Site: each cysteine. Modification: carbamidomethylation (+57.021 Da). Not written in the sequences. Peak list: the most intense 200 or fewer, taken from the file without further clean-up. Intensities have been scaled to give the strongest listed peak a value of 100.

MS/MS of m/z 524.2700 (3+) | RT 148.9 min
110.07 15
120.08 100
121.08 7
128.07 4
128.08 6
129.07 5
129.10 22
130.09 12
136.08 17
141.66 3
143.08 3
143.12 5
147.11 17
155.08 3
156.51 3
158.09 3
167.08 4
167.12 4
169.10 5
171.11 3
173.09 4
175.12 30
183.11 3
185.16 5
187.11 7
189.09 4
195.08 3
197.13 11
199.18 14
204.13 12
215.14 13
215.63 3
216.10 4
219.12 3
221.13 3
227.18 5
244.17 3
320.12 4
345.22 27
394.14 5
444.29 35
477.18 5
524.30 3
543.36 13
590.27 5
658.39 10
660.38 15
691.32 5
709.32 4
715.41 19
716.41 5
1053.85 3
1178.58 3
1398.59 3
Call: M(+15.99)VM(+15.99)TLTFGDVVAVR
Conf.: confident, 99%
Chemical formula: C68H115N17O21S2 | Monoisotopic mass: 1569.7895 Da | Mass error: -0.8 ppm | Protein: Fatty acid binding protein 7 (FABP7, H0ZNK7) | Protein's organism: Taeniopygia guttata | Measured neutral mass: 1569.788 Da | Order not shown by the fragments: M1-M3, T4-T6, A12-V13
Assignments:
imm. F 120.08
y4 444.29
y1 175.12
y3 345.22
y7 715.41
y5 543.36
TL internal 215.14
TL-H2O internal 197.13
y6 658.39
imm. F M+1 121.08
VA-CO internal 143.12
b6-H2O 691.32
b4-H2O 477.18
b3 394.14
y7 M+1 716.41
b5-H2O 590.27
FGD internal 320.12
b6 709.32
a2 219.12
VA internal 171.11
y1-NH3 158.09

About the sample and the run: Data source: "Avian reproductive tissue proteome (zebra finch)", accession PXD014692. The sample derives from Taeniopygia guttata. The study characterises the germline-restricted chromosome (GRC) of the zebra finch and tests whether GRC-linked gene paralogs are translated. Testes from seven males and ovaries from two females were analysed by gel-fractionated shotgun proteomics, searching for peptides specific to GRC-linked versus autosomal paralogs. Proteolytic enzyme: trypsin. The measurements used Q Exactive as the mass spectrometer and HCD for fragmentation.